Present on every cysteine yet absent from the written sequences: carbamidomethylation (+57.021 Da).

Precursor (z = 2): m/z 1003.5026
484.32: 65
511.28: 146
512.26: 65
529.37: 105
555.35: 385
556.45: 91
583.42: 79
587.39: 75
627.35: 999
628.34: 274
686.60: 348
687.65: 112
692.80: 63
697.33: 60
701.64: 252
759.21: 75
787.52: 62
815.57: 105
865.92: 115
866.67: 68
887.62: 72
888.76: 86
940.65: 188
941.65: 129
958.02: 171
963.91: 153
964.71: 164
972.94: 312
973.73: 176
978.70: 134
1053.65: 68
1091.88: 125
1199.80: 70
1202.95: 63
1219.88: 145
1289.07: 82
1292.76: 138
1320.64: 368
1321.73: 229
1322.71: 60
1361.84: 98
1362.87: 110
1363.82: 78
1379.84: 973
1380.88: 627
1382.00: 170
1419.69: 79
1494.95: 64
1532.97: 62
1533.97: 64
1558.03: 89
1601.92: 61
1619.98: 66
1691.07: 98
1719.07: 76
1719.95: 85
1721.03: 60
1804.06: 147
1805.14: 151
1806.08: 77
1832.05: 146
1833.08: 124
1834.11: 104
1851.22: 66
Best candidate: FQLTDCQIYEVLSVIR with a sodium ion in place of a proton (+21.982 Da); the site is not settled, 0.90
Protein's organism: Homo sapiens
Observed mass: 2004.991 Da
Peak labels:
484.32: 65 [none]
511.28: 146 [none]
512.26: 65 [none]
529.37: 105 [none]
555.35: 385 [none]
556.45: 91 [none]
583.42: 79 [none]
587.39: 75 [y5]
627.35: 999 [b5]
628.34: 274 [b5 isotope]
686.60: 348 [y6]
687.65: 112 [y6 isotope]
692.80: 63 [none]
697.33: 60 [none]
701.64: 252 [none]
759.21: 75 [y12^2+]
787.52: 62 [b6]
815.57: 105 [y7]
865.92: 115 [y14^2+]
866.67: 68 [none]
887.62: 72 [a7]
888.76: 86 [none]
940.65: 188 [none]
941.65: 129 [none]
958.02: 171 [none]
963.91: 153 [none]
964.71: 164 [none]
972.94: 312 [none]
973.73: 176 [none]
978.70: 134 [y8]
1053.65: 68 [none]
1091.88: 125 [y9]
1199.80: 70 [none]
1202.95: 63 [y10-17]
1219.88: 145 [y10]
1289.07: 82 [none]
1292.76: 138 [none]
1320.64: 368 [b10]
1321.73: 229 [b10 isotope]
1322.71: 60 [none]
1361.84: 98 [y11-18]
1362.87: 110 [y11-17]
1363.82: 78 [y11-17 isotope]
1379.84: 973 [y11]
1380.88: 627 [y11 isotope]
1382.00: 170 [none]
1419.69: 79 [b11]
1494.95: 64 [none]
1532.97: 62 [b12]
1533.97: 64 [b12 isotope]
1558.03: 89 [none]
1601.92: 61 [b13-18]
1619.98: 66 [b13]
1691.07: 98 [none]
1719.07: 76 [b14]
1719.95: 85 [b14 isotope]
1721.03: 60 [none]
1804.06: 147 [a15]
1805.14: 151 [none]
1806.08: 77 [none]
1832.05: 146 [b15]
1833.08: 124 [b15 isotope]
1834.11: 104 [none]
1851.22: 66 [none]

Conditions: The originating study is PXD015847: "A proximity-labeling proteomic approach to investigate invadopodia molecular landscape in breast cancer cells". Material from Homo sapiens was analysed. Sample conditions: strain: MDA-MB-231; material: cells; extract: avidin pulldown of biotinylated proteins. enzyme=trypsin. Measured on LTQ Orbitrap Velos. Fragment masses are of low resolution, good to about 0.5 m/z.